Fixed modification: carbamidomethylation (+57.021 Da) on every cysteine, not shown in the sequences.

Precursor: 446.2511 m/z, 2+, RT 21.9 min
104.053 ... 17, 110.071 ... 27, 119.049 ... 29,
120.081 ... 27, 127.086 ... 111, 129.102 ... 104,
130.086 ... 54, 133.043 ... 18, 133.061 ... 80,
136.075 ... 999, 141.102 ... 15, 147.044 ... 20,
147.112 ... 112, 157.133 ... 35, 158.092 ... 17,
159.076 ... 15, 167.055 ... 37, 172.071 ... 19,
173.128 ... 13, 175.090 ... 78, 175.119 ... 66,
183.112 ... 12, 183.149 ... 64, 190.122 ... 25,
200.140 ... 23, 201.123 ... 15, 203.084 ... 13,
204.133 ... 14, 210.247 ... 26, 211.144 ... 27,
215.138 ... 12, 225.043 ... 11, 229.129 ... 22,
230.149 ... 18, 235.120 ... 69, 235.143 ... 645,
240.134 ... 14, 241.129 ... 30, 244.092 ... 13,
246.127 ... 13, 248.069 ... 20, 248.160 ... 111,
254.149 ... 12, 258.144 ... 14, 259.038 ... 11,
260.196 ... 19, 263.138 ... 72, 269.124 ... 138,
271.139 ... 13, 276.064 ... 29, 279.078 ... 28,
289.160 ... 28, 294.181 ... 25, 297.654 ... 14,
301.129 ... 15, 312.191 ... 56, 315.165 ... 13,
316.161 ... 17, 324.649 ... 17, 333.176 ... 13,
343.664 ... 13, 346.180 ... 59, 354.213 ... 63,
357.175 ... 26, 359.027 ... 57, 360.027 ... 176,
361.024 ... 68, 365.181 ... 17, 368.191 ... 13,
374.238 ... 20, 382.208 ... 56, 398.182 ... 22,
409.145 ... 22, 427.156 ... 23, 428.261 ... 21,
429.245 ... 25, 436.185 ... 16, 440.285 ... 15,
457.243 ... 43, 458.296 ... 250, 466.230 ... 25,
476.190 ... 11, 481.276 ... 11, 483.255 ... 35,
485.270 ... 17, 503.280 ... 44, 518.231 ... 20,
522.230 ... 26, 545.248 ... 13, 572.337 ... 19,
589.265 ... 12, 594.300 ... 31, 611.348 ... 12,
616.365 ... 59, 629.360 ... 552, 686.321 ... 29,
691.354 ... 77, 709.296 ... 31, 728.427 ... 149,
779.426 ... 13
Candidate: YVGNPITK (almost certain)
Modifications: none | Calculated monoisotopic mass: 890.4862 Da | Error: +1.7 ppm | Explained intensity: 61% | Bond coverage: 6 of 7 | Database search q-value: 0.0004 | From protein: Lipoxygenase homology domain-containing protein 1-like (LOC116288379, A0A6P8HEM2) | Location: 86-93
Ions assigned: {"129.102": "y1-H2O", "130.086": "y1-NH3", "136.075": "Imm-Y", "147.112": "y1", "172.071": "int GN", "183.149": "int PI-CO", "211.144": "int PI", "215.138": "int IT", "230.149": "y2-H2O", "235.143": "a2", "248.160": "y2", "263.138": "b2", "269.124": "int GNP", "271.139": "int VGN", "294.181": "int PIT-H2O", "312.191": "int PIT", "368.191": "int VGNP", "382.208": "int GNPI", "440.285": "y4-H2O", "458.296": "y4", "572.337": "y5", "611.348": "y6-H2O", "629.360": "y6", "728.427": "y7"}

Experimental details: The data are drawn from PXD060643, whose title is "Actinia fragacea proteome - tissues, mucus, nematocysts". This one is from Actinia fragacea. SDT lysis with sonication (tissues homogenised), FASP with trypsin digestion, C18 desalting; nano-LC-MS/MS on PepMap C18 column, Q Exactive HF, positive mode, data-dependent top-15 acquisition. Sample details: material: nematocysts; extract: SDT buffer protein extract, trypsin digest. The sample was digested using trypsin. Measured on Q Exactive HF.